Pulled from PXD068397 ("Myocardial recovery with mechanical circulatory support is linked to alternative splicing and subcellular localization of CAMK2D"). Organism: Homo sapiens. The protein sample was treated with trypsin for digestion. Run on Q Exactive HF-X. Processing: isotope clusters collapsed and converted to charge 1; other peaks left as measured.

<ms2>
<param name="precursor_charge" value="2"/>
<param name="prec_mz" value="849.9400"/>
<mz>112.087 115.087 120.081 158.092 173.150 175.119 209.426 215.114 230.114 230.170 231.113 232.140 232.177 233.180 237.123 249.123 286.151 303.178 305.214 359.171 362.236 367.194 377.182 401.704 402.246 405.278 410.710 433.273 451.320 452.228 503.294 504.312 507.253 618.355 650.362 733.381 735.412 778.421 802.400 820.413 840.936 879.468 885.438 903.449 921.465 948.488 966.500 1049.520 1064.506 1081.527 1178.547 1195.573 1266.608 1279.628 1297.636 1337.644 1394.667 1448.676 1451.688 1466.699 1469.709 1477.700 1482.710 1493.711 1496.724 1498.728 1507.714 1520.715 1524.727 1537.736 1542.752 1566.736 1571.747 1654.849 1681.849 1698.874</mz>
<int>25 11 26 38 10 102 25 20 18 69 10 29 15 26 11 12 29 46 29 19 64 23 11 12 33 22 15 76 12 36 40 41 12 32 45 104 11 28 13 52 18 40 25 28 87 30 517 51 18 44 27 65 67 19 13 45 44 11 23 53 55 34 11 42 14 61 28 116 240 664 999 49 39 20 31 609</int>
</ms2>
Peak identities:
  175.119 y1+
  232.140 y2+
  303.178 y3+
  402.246 y4+
  503.294 y5+
  650.362 y6+
  778.421 y7+
  879.468 y8+
  966.500 y9+
  1081.527 y10+
  1195.573 y11+
  1266.608 y12+
  1337.644 y13+
  362.236 b1+
  433.273 b2+
  504.312 b3+
  618.355 b4+
  733.381 b5+
  820.413 b6+
  921.465 b7+
  1049.520 b8+
  1297.636 b10+
  158.092 y1-NH3+
  215.114 y2-NH3+
  286.151 y3-NH3+
  948.488 y9-H2O+
  1064.506 y10-NH3+
  1178.547 y11-NH3+
  802.400 b6-H2O+
  903.449 b7-H2O+
  1279.628 b10-H2O+
  405.278 a2+
  840.936 prec-H2O++
  1698.874 prec+
  359.171 int. TQF-H2O
  377.182 int. TQF
  112.087 imm. R-NH3
  120.081 imm. F
  305.214 cleaved tag
Best hit: (tmtpro)-GAANDSTQFTVAGR
Match confidence: 99%
Chemical formula: C65[13C]7H116N20[15N]2O25 | Precursor error: -0.2 ppm | Matched intensity: 47% | From protein: Supervillin (SVIL, O95425) | Residues: 1204-1217 | Species: Homo sapiens | Order not fixed by the main ion series: none